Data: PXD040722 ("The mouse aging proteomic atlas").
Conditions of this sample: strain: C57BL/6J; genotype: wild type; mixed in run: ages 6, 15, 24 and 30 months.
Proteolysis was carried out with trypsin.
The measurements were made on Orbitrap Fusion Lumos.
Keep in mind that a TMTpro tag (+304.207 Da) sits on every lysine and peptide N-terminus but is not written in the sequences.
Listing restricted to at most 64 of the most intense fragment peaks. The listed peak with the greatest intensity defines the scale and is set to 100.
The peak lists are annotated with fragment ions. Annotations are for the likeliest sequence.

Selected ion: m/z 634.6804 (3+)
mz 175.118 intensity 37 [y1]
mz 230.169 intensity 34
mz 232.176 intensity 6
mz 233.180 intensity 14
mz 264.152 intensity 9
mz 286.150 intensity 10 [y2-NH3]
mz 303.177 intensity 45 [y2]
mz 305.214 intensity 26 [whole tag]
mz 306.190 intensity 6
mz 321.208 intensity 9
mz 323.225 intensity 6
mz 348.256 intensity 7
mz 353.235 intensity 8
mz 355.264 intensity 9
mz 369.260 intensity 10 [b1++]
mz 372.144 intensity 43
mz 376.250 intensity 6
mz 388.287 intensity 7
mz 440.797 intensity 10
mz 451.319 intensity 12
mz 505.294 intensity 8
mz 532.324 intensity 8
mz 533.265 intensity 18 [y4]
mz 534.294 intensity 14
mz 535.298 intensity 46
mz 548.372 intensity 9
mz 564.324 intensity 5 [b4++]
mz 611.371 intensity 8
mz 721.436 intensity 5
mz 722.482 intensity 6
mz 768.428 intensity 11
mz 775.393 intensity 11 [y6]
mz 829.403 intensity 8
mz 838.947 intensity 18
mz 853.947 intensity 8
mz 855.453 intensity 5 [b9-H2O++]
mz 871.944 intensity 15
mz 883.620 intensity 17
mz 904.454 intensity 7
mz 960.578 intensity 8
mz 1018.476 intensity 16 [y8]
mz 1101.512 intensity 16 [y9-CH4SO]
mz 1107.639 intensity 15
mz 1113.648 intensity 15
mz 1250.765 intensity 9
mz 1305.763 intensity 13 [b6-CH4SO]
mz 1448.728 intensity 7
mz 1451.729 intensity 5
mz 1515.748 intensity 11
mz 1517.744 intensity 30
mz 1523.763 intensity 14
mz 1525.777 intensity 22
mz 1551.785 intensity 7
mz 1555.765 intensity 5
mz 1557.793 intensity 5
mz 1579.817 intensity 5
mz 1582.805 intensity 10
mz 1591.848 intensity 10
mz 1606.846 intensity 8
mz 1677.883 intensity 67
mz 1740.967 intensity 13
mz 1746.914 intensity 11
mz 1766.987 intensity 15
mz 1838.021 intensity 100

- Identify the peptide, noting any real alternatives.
  * KM(ox)NELETEQR, 0.99

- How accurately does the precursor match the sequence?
  Against the calculated m/z of 634.6797, the error is +1.1 ppm.

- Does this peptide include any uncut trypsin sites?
  The enzyme failed to cut after K1, giving a count of 1.

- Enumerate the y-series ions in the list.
  y1, y2, y4, y6 and y8.